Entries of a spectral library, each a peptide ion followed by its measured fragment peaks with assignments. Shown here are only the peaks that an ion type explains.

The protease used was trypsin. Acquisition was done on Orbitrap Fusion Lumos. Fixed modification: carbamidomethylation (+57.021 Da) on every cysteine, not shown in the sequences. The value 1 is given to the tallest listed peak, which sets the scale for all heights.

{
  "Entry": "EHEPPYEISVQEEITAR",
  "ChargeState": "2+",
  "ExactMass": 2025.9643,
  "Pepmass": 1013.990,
  "mz": [110.071, 136.075, 175.118, 195.112, 233.128, 246.155, 249.098, 261.122, 267.108, 293.113, 330.179, 347.204, 358.175, 378.139, 390.165, 396.150, 460.286, 487.218, 503.247, 572.300, 589.330, 600.300, 687.335, 718.375, 807.906, 846.427, 945.494, 1032.528, 1145.617, 1274.658, 1437.715, 1534.775, 1614.797, 1631.823, 1742.859, 1760.860],
  "height": [0.02, 0.02, 0.03, 0.01, 0.05, 0.01, 0.14, 0.03, 0.30, 0.01, 0.02, 0.02, 0.02, 0.07, 0.07, 0.24, 0.04, 0.09, 0.01, 0.02, 0.04, 0.04, 0.01, 0.02, 0.01, 0.07, 0.05, 0.22, 0.15, 0.09, 0.08, 0.20, 0.02, 1.00, 0.02, 0.01],
  "assignment": ["immonium H", "immonium Y", "y1", "PP internal", "PY-CO internal", "y2", "b2-H2O", "PY internal", "b2", "YE internal", "y3-NH3", "y3", "PPY internal", "b3-H2O", "PYE internal", "b3", "y4", "EPPY internal", "PYEI internal", "y5-NH3", "y5", "PPYEI internal", "PPYEIS internal", "y6", "y14-NH3++", "y7", "y8", "y9", "y10", "y11", "y12", "y13", "y14-NH3", "y14", "y15-H2O", "y15"]
}
Estimated confidence: 0.99

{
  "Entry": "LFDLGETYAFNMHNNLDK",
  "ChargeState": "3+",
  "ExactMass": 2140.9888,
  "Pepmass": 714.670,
  "mz": [120.081, 129.102, 130.087, 136.076, 147.113, 171.112, 187.071, 201.123, 229.117, 233.164, 235.107, 237.123, 261.159, 262.138, 263.102, 265.118, 270.107, 286.138, 288.118, 300.155, 336.155, 376.187, 415.181, 489.268, 602.272, 603.309, 740.367, 871.405, 968.427, 985.448, 1132.520, 1186.544, 1203.551, 1349.601, 1366.614, 1467.666, 1578.702, 1653.726, 1766.805, 1881.839],
  "height": [0.85, 0.11, 0.08, 0.15, 0.14, 0.06, 0.15, 0.29, 0.15, 1.00, 0.07, 0.12, 0.36, 0.16, 0.14, 0.09, 0.10, 0.10, 0.22, 0.05, 0.08, 0.73, 0.07, 0.08, 0.08, 0.25, 0.31, 0.25, 0.09, 0.29, 0.68, 0.08, 0.63, 0.05, 0.44, 0.42, 0.09, 0.38, 0.13, 0.12],
  "assignment": ["immonium F", "y1-H2O", "y1-NH3", "immonium Y", "y1", "LG internal", "GE internal", "DL-CO internal", "DL internal", "a2", "YA internal", "TY-CO internal", "b2", "y2", "FD internal", "TY internal", "GET-H2O internal", "DLG internal", "GET internal", "LGE internal", "TYA internal", "b3", "DLGE internal", "b4", "y10++", "y5", "y6", "y7", "y8-NH3", "y8", "y9", "y10-NH3", "y10", "y11-NH3", "y11", "y12", "y13-H2O", "b14", "y15", "y16"]
}
Estimated confidence: 0.99

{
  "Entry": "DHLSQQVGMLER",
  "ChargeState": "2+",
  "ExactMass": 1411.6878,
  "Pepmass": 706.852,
  "mz": [110.071, 175.119, 201.123, 223.154, 225.097, 235.082, 251.150, 253.093, 304.162, 338.179, 348.164, 366.176, 400.220, 417.245, 435.198, 453.206, 548.289, 563.254, 581.266, 605.306, 704.375, 709.329, 808.399, 814.423, 832.434, 865.411, 943.466, 960.491, 1047.523, 1142.594, 1143.578, 1160.606, 1279.652, 1297.666],
  "height": [0.06, 0.12, 0.01, 0.04, 0.12, 0.08, 0.05, 1.00, 0.03, 0.02, 0.07, 0.36, 0.01, 0.03, 0.03, 0.05, 0.02, 0.03, 0.04, 0.18, 0.14, 0.05, 0.01, 0.02, 0.16, 0.01, 0.04, 0.20, 0.90, 0.02, 0.04, 0.57, 0.03, 0.08],
  "assignment": ["immonium H", "y1", "LS internal", "HL-CO internal", "a2", "b2-H2O", "HL internal", "b2", "y2", "a3", "b3-H2O", "b3", "y3-NH3", "y3", "b4-H2O", "b4", "y4", "b5-H2O", "b5", "y5", "y6", "b6", "b7", "y7-H2O", "y7", "b8", "y8-NH3", "y8", "y9", "y10-H2O", "y10-NH3", "y10", "y11-H2O", "y11"]
}
Estimated confidence: 0.99

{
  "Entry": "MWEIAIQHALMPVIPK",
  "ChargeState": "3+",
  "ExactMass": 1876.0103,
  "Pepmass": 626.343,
  "mz": [104.053, 110.071, 129.102, 147.113, 159.092, 169.133, 197.128, 226.154, 244.165, 290.131, 310.212, 314.170, 316.129, 318.126, 357.251, 447.168, 453.229, 553.372, 797.497, 868.532, 1005.596, 1116.636, 1133.648, 1317.769, 1541.891, 1559.900],
  "height": [0.24, 0.12, 0.13, 0.15, 0.17, 0.10, 0.18, 0.15, 1.00, 0.72, 0.05, 0.09, 0.10, 0.25, 0.07, 0.11, 0.05, 0.12, 0.10, 0.12, 0.14, 0.09, 0.07, 0.11, 0.07, 0.17],
  "assignment": ["immonium M", "immonium H", "y1-H2O", "y1", "immonium W", "PV-CO internal", "PV internal", "y2-H2O", "y2", "a2", "PVI internal", "EIA internal", "WE internal", "b2", "y3", "b3", "HALM internal", "y5", "y7", "y8", "y9", "y10-NH3", "y10", "y12", "y14-H2O", "y14"]
}
Estimated confidence: 0.99

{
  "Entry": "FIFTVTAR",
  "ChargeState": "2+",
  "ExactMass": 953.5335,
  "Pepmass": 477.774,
  "mz": [120.081, 175.119, 229.129, 233.164, 246.155, 261.159, 330.178, 347.202, 446.272, 547.319, 676.373, 694.387, 807.471],
  "height": [0.46, 0.07, 0.02, 0.56, 0.01, 0.12, 0.06, 0.06, 0.12, 0.26, 0.09, 1.00, 0.07],
  "assignment": ["immonium F", "y1", "y2-NH3", "a2", "y2", "b2", "y3-NH3", "y3", "y4", "y5", "y6-H2O", "y6", "y7"]
}
Estimated confidence: 0.99

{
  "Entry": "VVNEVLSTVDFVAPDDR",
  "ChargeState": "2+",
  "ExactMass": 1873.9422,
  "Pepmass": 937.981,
  "mz": [120.081, 171.149, 175.119, 199.144, 214.119, 216.098, 226.081, 244.092, 290.145, 313.187, 325.150, 343.160, 414.235, 425.200, 442.230, 456.246, 485.198, 502.225, 513.306, 524.269, 541.297, 556.236, 573.261, 654.382, 672.331, 819.398, 830.390, 934.425, 1033.494, 1134.541, 1203.568, 1221.572, 1316.641, 1334.655, 1433.723, 1562.762],
  "height": [0.14, 0.19, 0.43, 0.17, 0.09, 0.10, 0.11, 0.49, 0.74, 0.28, 0.08, 0.68, 0.11, 0.16, 0.68, 0.12, 0.16, 0.53, 0.07, 0.07, 0.17, 0.10, 0.54, 0.08, 0.19, 0.71, 0.07, 0.48, 0.38, 0.38, 0.07, 0.96, 0.19, 1.00, 0.24, 0.06],
  "assignment": ["immonium F", "a2", "y1", "b2", "VN internal", "NE-CO internal", "NE-H2O internal", "NE internal", "y2", "b3", "VNE-H2O internal", "VNE internal", "a4", "b4-NH3", "b4", "NEVL internal", "y4-NH3", "y4", "a5", "b5-NH3", "b5", "y5-NH3", "y5", "b6", "y6", "y7", "y15-NH3++", "y8", "y9", "y10", "y11-H2O", "y11", "y12-H2O", "y12", "y13", "y14"]
}
Estimated confidence: 0.99